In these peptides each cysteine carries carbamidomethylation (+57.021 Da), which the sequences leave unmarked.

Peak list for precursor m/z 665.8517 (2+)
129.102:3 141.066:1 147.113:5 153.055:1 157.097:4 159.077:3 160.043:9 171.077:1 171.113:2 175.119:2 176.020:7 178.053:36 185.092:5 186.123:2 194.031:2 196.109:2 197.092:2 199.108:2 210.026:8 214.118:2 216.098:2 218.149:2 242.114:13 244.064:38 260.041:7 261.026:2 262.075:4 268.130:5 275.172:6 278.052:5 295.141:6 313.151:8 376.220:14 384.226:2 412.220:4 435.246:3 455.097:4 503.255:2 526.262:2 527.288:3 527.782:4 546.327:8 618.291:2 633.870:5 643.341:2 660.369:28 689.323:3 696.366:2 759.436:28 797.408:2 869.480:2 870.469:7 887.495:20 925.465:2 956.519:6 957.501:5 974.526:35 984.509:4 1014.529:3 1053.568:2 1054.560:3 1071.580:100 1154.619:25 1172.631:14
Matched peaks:
y(1)	147.11
y(2)	218.15
y(3)	275.17
y(4)	376.22
y(6)	546.33
y(7)	660.37
y(8)	759.44
y(9)	887.50
y(10)	974.53
y(11)	1071.58
y(12)	1172.63
b(2)	159.08
y(1)-H2O	129.10
y(7)-NH3	643.34
y(9)-H2O	869.48
y(9)-NH3	870.47
y(9)-H2O(2+)	435.25
y(10)-H2O	956.52
y(10)-NH3	957.50
y(11)-H2O	1053.57
y(11)-NH3	1054.56
y(11)-H2O(2+)	527.29
y(11)-NH3(2+)	527.78
y(12)-H2O	1154.62
b(2)-H2O	141.07
b(3)-H2O	242.11
internal PS-CO	157.10
internal GI	171.11
internal PS	185.09
internal VN-CO	186.12
internal TP	199.11
internal VN	214.12
internal SQ	216.10
internal PSQ-H2O	295.14
internal PSQ	313.15
internal VNGI	384.23
internal PSQV	412.22
internal PSQVN	526.26
Assignment: ASTPSQVNGITGAK (confidence 99%)
Mods: none; Elemental formula: C55H95N17O21; Monoisotopic mass: 1329.6888 Da; Matched intensity: 71%; Bond coverage: 11 of 13; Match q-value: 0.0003; From protein: Myb-binding protein 1A (Mybbp1a, Q7TPV4); Species: Mus musculus

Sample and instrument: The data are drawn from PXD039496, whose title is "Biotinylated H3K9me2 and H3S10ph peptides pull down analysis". Sampled organism(s): Mus musculus. Recorded for this sample: strain: EGFP-SSC cell line; material: spermatogonial stem cell lysate; time: 48 h differentiation co-culture; extract: biotin-streptavidin peptide pull-down, on-bead digest. Cleavage enzyme: trypsin. The mass spectrometer used for acquisition was Orbitrap Fusion Lumos. Fragment m/z values are singly charged equivalents where a charge could be assigned, and as recorded otherwise.